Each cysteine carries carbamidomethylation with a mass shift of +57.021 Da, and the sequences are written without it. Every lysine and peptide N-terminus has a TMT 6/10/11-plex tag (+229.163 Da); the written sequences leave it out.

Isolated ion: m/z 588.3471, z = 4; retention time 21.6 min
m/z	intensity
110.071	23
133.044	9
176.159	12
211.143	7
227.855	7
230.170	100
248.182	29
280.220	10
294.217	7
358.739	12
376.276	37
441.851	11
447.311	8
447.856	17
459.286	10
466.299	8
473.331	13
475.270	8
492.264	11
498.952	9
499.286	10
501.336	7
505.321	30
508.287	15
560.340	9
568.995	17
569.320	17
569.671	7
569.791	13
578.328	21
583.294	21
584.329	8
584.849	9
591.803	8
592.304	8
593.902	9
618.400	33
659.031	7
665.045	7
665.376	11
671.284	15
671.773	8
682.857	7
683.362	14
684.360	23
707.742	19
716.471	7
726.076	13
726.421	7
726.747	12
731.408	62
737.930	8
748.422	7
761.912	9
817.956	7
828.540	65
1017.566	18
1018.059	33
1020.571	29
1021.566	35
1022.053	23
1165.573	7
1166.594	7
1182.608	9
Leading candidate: KECCEKPLLEK
Conf.: almost certain, 99%
Mods: only the fixed ones
Chemical formula: C92[13C]16H184N20[15N]4O28S2
Calculated monoisotopic mass: 2349.3572 Da
Precursor mass error: +0.9 ppm
Protein's organism: Homo sapiens
Termini: one end was not made by the enzyme
Order not fixed by the main ion series: C4-E5, P7-L8
Ion assignments:
110.071	23	none
133.044	9	immonium C(cam)
176.159	12	none
211.143	7	none
227.855	7	none
230.170	100	cleaved tag
248.182	29	none
280.220	10	none
294.217	7	b1++
358.739	12	b2++
376.276	37	y1+
441.851	11	none
447.311	8	none
447.856	17	none
459.286	10	none
466.299	8	none
473.331	13	none
475.270	8	none
492.264	11	none
498.952	9	none
499.286	10	none
501.336	7	none
505.321	30	y2+
508.287	15	b6+++
560.340	9	none
568.995	17	none
569.320	17	none
569.671	7	none
569.791	13	none
578.328	21	b8+++
583.294	21	b5++
584.329	8	none
584.849	9	none
591.803	8	none
592.304	8	none
593.902	9	none
618.400	33	y3+
659.031	7	b10+++
665.045	7	none
665.376	11	none
671.284	15	none
671.773	8	none
682.857	7	none
683.362	14	none
684.360	23	none
707.742	19	none
716.471	7	b2+
726.076	13	none
726.421	7	none
726.747	12	none
731.408	62	none
737.930	8	y8++
748.422	7	none
761.912	9	b6++
817.956	7	y9++
828.540	65	y5+
1017.566	18	none
1018.059	33	none
1020.571	29	none
1021.566	35	none
1022.053	23	none
1165.573	7	b5+
1166.594	7	none
1182.608	9	none

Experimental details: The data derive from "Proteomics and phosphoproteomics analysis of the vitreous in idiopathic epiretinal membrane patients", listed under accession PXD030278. The origin of the sample is Homo sapiens. Experimental condition: material: vitreous humor. Peptides were generated by digestion with trypsin. Instrument: Orbitrap Exploris 480 (fragmentation by HCD).